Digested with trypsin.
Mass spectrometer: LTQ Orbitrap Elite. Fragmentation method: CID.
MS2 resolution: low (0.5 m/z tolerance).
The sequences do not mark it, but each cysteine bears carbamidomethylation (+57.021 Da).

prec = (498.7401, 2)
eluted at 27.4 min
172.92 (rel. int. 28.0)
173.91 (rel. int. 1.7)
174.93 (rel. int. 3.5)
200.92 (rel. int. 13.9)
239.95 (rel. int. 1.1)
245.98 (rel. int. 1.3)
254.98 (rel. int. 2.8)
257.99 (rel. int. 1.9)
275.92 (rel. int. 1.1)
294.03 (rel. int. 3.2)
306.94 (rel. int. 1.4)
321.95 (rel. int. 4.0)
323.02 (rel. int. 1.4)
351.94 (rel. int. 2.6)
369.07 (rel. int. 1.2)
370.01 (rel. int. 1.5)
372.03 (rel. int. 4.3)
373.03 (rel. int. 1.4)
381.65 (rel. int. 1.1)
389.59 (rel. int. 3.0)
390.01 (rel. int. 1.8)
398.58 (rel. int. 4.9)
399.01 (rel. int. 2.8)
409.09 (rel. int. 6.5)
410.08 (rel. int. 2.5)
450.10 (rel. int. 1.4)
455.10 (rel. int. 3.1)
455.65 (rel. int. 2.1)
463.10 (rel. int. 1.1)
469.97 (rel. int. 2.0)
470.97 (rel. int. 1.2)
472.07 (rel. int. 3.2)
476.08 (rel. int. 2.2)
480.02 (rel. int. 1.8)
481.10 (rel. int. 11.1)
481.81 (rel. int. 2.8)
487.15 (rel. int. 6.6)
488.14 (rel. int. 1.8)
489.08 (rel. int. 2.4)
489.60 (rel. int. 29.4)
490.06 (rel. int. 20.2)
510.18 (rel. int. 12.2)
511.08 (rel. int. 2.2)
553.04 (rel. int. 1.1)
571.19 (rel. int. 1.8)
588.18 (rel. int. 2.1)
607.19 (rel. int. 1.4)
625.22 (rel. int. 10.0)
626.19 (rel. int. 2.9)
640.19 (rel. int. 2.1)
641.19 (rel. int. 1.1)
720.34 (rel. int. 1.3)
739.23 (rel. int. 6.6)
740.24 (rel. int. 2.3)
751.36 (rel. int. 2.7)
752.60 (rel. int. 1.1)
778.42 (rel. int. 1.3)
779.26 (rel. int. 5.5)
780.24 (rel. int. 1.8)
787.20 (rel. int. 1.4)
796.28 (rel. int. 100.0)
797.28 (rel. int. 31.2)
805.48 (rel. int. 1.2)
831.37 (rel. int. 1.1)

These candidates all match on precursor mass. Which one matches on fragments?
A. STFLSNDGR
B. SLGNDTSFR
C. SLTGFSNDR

Result: B, SLGNDTSFR.

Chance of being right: 99%
Fragment ions: y1+ at 174.93 | y2+ at 321.95 | y3+ at 409.09 | y4+ at 510.18 | y5+ at 625.22 | y6+ at 739.23 | y7+ at 796.28 | y7++ at 398.58 | y8++ at 455.10 | b2+ at 200.92 | b4+ at 372.03 | b5+ at 487.15 | b6+ at 588.18 | y7-NH3+ at 779.26 | a2+ at 172.92 | precursor-H2O++ at 489.60 | b4+ M+1 at 373.03 | y3+ M+1 at 410.08 | b5+ M+1 at 488.14 | y4+ M+1 at 511.08 | y5+ M+1 at 626.19 | y6+ M+1 at 740.24 | y7-NH3+ M+1 at 780.24 | y7+ M+1 at 797.28